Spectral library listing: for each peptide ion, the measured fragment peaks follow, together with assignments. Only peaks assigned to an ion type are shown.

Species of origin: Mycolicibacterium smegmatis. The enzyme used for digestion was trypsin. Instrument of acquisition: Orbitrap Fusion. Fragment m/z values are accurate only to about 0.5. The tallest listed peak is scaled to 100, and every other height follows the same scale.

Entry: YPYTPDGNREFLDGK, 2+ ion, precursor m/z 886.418
129.10	61	y1-H2O
147.12	37	y1
186.14	49	y2-H2O
204.13	57	y2
233.17	70	a2
261.08	100	b2
319.17	34	y3
424.19	33	b3
518.49	23	y9²⁺
525.18	45	b4
579.26	22	y5
624.48	61	y11²⁺
675.10	31	y12²⁺
877.65	33	precursor-H2O²⁺
1036.46	20	a9
1247.55	81	y11
1248.58	73	y11 M+1
1348.68	24	y12
ID confidence: very high

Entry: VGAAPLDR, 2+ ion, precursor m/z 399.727
129.05	67	a2
139.15	5	b2-H2O
157.14	54	b2
175.17	100	y1
228.16	26	b3
250.72	20	y4²⁺
290.10	12	y2
386.27	8	y3-NH3
403.34	13	y3
483.26	27	y4-NH3
500.30	77	y4
501.33	9	y4 M+1
571.39	16	y5
625.38	13	y6-NH3
642.33	21	y6
643.29	11	y6 M+1
699.45	71	y7
700.52	11	y7 M+1
ID confidence: very high

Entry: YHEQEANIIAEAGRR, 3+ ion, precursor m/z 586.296
166.04	12	y2²⁺
175.17	11	y1
273.17	16	a2
284.13	15	b2-NH3
301.20	40	b2
402.26	2	a3
430.30	13	b3
459.27	5	y4
500.60	3	y9²⁺
532.05	71	y14³⁺
535.99	12	y10²⁺
600.41	10	y11²⁺
642.38	10	y6-NH3
655.69	13	y12-H2O²⁺
664.62	41	y12²⁺
720.11	24	y13-H2O²⁺
729.11	100	y13²⁺
772.43	4	y7
773.39	2	y7 M+1
797.43	3	y14²⁺
872.38	4	b7
985.36	3	b8
ID confidence: very high

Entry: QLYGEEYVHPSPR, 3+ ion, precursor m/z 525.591
136.15	97	imm(Y)
175.12	19	y1
214.15	21	a2
224.13	12	b2-H2O
255.06	8	y2-NH3
272.24	10	y2
297.27	15	y5²⁺
388.22	7	b3-NH3
419.38	7	y7-H2O²⁺
438.24	6	y4-H2O
456.26	100	y4
457.25	27	y4 M+1
483.91	22	y8-H2O²⁺
492.86	7	y8²⁺
573.29	7	b5-H2O
585.93	26	y10²⁺
593.33	43	y5
667.55	18	y11²⁺
692.40	20	y6
693.42	9	y6 M+1
702.31	15	b6-H2O
855.45	6	y7
865.36	16	b7-H2O
866.39	9	b7-H2O M+1
984.49	8	y8
985.35	6	y8 M+1
ID confidence: very high

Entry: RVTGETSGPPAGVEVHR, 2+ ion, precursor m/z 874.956
129.15	5	a1
157.10	6	y1-H2O
175.17	42	y1
239.09	5	b2-NH3
411.27	17	y3
509.82	8	y10²⁺
540.26	5	y4
543.31	11	b5
603.96	13	y12²⁺
627.36	6	b6-NH3
747.42	27	y15²⁺
797.12	11	y16²⁺
866.32	100	precursor-H2O²⁺
1018.55	14	y10
1105.73	5	y11
1110.55	4	b12
1338.68	8	b14
1339.64	4	b14 M+1
1409.85	4	a15
ID confidence: very high

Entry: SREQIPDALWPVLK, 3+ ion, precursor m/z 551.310
129.09	23	y1-H2O
147.10	29	y1
159.07	100	imm(W)
260.25	34	y2
359.28	14	y3
456.36	86	y4
457.34	23	y4 M+1
501.25	97	b4
502.19	23	b4 M+1
519.82	18	y9²⁺
614.33	68	b5
615.26	24	b5 M+1
642.41	45	y5
643.38	15	y5 M+1
755.50	21	y6
826.52	52	y7
827.46	21	y7 M+1
897.47	16	b8
941.57	17	y8
942.63	10	y8 M+1
1010.56	13	b9
1038.64	31	y9
1039.62	16	y9 M+1
ID confidence: very high